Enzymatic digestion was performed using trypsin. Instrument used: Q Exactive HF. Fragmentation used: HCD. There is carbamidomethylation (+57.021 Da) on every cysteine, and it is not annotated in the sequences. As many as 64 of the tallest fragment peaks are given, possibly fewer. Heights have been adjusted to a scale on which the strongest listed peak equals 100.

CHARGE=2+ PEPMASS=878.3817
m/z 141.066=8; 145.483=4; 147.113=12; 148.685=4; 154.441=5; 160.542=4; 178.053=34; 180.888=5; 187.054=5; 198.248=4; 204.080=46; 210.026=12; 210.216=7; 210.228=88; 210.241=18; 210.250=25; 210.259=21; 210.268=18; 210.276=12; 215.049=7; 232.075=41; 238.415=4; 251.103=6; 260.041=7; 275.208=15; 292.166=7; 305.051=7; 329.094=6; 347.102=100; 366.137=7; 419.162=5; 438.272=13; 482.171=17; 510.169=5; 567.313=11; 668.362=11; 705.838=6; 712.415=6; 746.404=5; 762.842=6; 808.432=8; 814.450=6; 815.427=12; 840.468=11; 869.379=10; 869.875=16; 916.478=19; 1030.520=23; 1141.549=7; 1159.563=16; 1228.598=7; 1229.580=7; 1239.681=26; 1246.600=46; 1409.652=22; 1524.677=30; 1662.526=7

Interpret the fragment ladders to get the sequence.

Precursor record: m/z 878.3817 | charge 2+ | neutral mass 1754.749 Da.

With water plus a proton (19.018) as the starting point, the y ladder from the C-terminus reads:
y1 147.113: +128.095 = K
y2 275.208: +128.095 = K
y3 438.272: +163.064 = Y
y4 567.313: +129.041 = E
y5 668.362: +101.049 = T
y6 815.427: +147.065 = F
y7 916.478: +101.051 = T
y8 1030.520: +114.042 = N
y9 1159.563: +129.043 = E
y10 1246.600: +87.037 = S
y11 1409.652: +163.052 = Y
y12 1524.677: +115.025 = D
Taking the last y ion from MH+ leaves 231.08 = a gap consistent with A + C(+57.02)

Starting from a proton (1.007), the b series reads from the N-terminus:
b2 232.075: +231.068 = a gap consistent with A + C(+57.02)
b3 347.102: +115.027 = D
b4 510.169: +163.067 = Y

Together the steps give [231.068 Da]DYSENTFTEYKK, with each open stretch written as its mass.

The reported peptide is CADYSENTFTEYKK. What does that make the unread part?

C(+57.02)A weighs 231.068, for the gap of 231.068.
Peptide mass: 1754.746 Da (calculated).

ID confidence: 0.99
Annotation:
y1 147.113
a2 204.080
b2 232.075
internal YS 251.103
y2 275.208
internal YK 292.166
b3-H2O 329.094
b3 347.102
y3 438.272
a4 482.171
b4 510.169
y4 567.313
y5 668.362
y12++ 762.842
y6 815.427
precursor-H2O++ 869.379
precursor-NH3++ 869.875
y7 916.478
y8 1030.520
y9-H2O 1141.549
y9 1159.563
y10-NH3 1229.580
y10 1246.600
y11 1409.652
y12 1524.677